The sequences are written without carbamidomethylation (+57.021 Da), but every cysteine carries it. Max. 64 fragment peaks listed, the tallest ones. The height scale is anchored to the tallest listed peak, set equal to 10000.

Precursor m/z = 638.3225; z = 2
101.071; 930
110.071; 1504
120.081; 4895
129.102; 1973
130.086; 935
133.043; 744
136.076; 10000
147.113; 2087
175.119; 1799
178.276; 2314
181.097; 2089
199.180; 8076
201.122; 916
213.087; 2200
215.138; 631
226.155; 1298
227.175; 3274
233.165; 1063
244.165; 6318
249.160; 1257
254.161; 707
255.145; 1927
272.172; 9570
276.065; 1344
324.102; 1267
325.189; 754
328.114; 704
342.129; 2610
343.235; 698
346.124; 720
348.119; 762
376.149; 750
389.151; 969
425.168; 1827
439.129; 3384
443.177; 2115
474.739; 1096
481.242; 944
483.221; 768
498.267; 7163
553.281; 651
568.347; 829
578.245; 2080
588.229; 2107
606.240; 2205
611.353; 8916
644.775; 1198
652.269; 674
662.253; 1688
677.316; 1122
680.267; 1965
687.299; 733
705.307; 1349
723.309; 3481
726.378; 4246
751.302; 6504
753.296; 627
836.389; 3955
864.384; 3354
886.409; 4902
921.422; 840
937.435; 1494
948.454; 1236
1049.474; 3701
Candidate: LLYCDLPEPR (0.99)
Molecular formula: C57H90N14O17S; Precursor error: -1.9 ppm; Intensity explained: 47%; Protein: Serotransferrin (TF, P02787); Peptide ends: one end was not made by the enzyme
Peak labels: {"imm C(cam)": 133.04, "imm Y": 136.08, "y1": 175.12, "a2": 199.18, "b2": 227.18, "y2-H2O": 254.16, "y2-NH3": 255.15, "y2": 272.17, "int. CD": 276.07, "int. YC": 324.10, "int. CDL": 389.15, "int. YCD": 439.13, "y4-NH3": 481.24, "y4": 498.27, "y5": 611.35, "y6": 726.38, "y7": 886.41, "y8": 1049.47}

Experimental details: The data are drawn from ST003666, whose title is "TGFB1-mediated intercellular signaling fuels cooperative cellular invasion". Sample origin: Homo sapiens. Sample conditions: material: conditioned medium; strain: follower subpopulation. Digestion was done with trypsin. The instrument in this experiment was Thermo Orbitrap Fusion Lumos Tribrid; ions were fragmented by HCD.